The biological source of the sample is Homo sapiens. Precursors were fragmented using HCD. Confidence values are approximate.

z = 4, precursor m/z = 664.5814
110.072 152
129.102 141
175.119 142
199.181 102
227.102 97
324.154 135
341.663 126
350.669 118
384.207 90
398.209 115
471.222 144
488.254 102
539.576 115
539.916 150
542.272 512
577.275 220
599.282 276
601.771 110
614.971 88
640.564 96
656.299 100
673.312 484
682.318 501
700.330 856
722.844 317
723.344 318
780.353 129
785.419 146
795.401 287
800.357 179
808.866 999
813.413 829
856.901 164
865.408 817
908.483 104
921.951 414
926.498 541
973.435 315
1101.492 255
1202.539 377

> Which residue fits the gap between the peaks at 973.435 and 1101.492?
The step is 128.057; glutamine (Q) has residue mass 128.059 and matches it.

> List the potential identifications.
PPEFQTIIIGDNKTQYHMGYFR
Confidence in the match: almost certain, 99%

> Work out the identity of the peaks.
808.866: y13 2+, 700.330: b6, 813.413: b7, 865.408: y14 2+, 926.498: b8, 542.272: y4, 682.318: b6-H2O, 673.312: y5, 921.951: y15 2+, 1202.539: y9, 723.344: y11 2+ isotope, 722.844: y11 2+, 973.435: y7, 795.401: b7-H2O, 599.282: b5, 1101.492: y8, 577.275: y14 3+, 800.357: y13-NH3 2+, 856.901: y14-NH3 2+, 110.072: Imm-H, 539.916: y13 3+ isotope, 785.419: a7, 471.222: b4, 175.119: y1, 324.154: b3, 780.353: y12 2+, 539.576: y13 3+, 601.771: y9 2+, 908.483: b8-H2O, 227.102: internal PE, 614.971: y15 3+

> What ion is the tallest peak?
Peak m/z 808.866 -> y13 2+: the last 13 residues (GDNKTQYHMGYFR), charge 2+.